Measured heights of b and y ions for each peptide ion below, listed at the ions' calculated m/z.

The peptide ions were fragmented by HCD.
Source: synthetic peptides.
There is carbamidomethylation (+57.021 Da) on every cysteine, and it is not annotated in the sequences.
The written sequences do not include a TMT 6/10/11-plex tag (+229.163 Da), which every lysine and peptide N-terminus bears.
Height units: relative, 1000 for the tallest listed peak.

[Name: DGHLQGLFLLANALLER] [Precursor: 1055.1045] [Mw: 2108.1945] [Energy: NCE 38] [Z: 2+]
m/z	height	Annotation
175.1190	480	y1
304.1616	50	y2
345.1971	410	b1
402.2186	360	b2
417.2456	70	y3
530.3297	80	y4
539.2775	1000	b3
549.3007	490	b8++
601.3668	80	y5
605.8427	270	b9++
652.3616	400	b4
662.3848	110	b10++
697.9033	40	b11++
715.4097	100	y6
729.4274	20	y13++
754.9248	40	b12++
780.4202	280	b5
786.4468	180	y7
790.4434	100	b13++
837.4417	220	b6
899.5309	190	y8
950.5257	220	b7
1012.6149	160	y9
1097.5941	190	b8
1159.6833	260	y10
1210.6782	140	b9
1272.7675	100	y11
1323.7622	70	b10
1329.7889	450	y12
1394.7993	20	b11
1457.8475	320	y13
1508.8423	30	b12
1570.9315	250	y14
1579.8794	20	b13
1707.9905	40	y15
1765.0120	220	y16

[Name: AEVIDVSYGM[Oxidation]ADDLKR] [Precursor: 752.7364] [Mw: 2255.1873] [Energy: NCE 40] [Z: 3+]
m/z	height	Annotation
175.1190	300	y1
266.6920	40	y2++
301.2073	210	b1
323.2341	370	y3++
380.7476	300	y4++
430.2499	640	b2
438.2610	50	y5++
473.7796	110	y6++
529.3184	590	b3
532.3768	20	y2
642.4024	260	b4
645.4609	170	y3
757.4293	1000	b5
760.4879	130	y4
856.4977	210	b6
875.5148	40	y5
943.5298	170	b7
946.5519	60	y6
1106.5931	20	b8
1163.6146	40	b9

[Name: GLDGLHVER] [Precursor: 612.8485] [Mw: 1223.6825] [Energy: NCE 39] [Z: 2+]
m/z	height	Annotation
175.1190	1000	y1
287.1917	220	b1
304.1616	130	y2
400.2757	110	b2
403.2299	130	y3
411.7372	660	b6++
461.2714	100	b7++
515.3027	710	b3
525.7927	90	b8++
540.2889	110	y4
572.3242	290	b4
653.3729	50	y5
685.4082	990	b5
710.3944	960	y6
822.4671	260	b6
825.4213	80	y7
921.5355	60	b7

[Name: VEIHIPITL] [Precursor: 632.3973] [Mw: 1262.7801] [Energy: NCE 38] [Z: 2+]
m/z	height	Annotation
132.1019	10	y1
233.1496	280	y2
329.2386	60	b1
346.2336	20	y3
354.7157	1000	b4++
411.2578	220	b5++
443.2864	190	y4
458.2812	340	b2
459.7841	100	b6++
516.3262	30	b7++
556.3705	10	y5
571.3653	740	b3
708.4242	910	b4
821.5082	210	b5

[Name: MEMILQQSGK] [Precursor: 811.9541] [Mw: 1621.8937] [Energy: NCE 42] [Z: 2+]
m/z	height	Annotation
361.2107	430	b1
376.2757	200	y1
433.2972	250	y2
490.2533	1000	b2
520.3292	280	y3
621.2938	750	b3
648.3878	160	y4
734.3778	390	b4
776.4464	100	y5
847.4619	160	b5
889.5305	120	y6
975.5204	80	b6
1002.6145	30	y7
1103.5791	30	b7
1133.6550	20	y8
1262.6976	10	y9